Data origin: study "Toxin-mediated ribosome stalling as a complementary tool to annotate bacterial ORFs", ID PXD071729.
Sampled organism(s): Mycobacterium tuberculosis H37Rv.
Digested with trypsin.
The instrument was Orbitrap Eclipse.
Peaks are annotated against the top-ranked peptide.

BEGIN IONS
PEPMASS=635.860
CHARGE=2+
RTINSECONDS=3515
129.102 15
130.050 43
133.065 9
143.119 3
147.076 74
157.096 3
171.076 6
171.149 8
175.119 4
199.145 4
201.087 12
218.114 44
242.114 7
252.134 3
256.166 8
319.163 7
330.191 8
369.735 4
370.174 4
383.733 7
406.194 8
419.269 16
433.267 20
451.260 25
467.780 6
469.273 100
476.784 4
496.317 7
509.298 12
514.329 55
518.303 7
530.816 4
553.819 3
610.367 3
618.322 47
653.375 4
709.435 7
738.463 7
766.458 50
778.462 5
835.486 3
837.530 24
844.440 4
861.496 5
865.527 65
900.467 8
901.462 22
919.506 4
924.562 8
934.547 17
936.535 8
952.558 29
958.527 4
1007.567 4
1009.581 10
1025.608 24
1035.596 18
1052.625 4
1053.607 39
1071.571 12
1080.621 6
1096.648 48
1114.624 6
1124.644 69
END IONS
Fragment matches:
147.08 y_1
218.11 y_2
319.16 y_3
406.19 y_4
958.53 y_9
1114.62 y_11
157.10 b_2
653.38 b_7
766.46 b_8
383.73 b_8++
865.53 b_9
433.27 b_9++
952.56 b_10
476.78 b_10++
1053.61 b_11
1124.64 b_12
130.05 y_1-NH3
201.09 y_2-NH3
934.55 b_10-H2O
467.78 b_10-H2O++
1035.60 b_11-H2O
518.30 b_11-H2O++
553.82 b_12-H2O++
129.10 a_2
738.46 a_8
837.53 a_9
924.56 a_10
1025.61 a_11
1096.65 a_12
256.17 internal-VGV
Sequence: GVGVRPSLVSTAQ
Chance of being right: 0.99
Modified residues: none
Molecular formula: C54H95N17O18
Monoisotopic mass: 1269.7041 Da
Intensity explained: 61%
Cleavages seen: 8 of 12
Source protein: Uncharacterized protein Rv2386A/RVBD_2386A (Rv2386A, I6YD99)
Protein positions: 57-69
Organism: Mycobacterium tuberculosis
Precursor neutral mass: 1269.705 Da
Order not shown by the fragments: G1-V2, G3-V4, R5-S7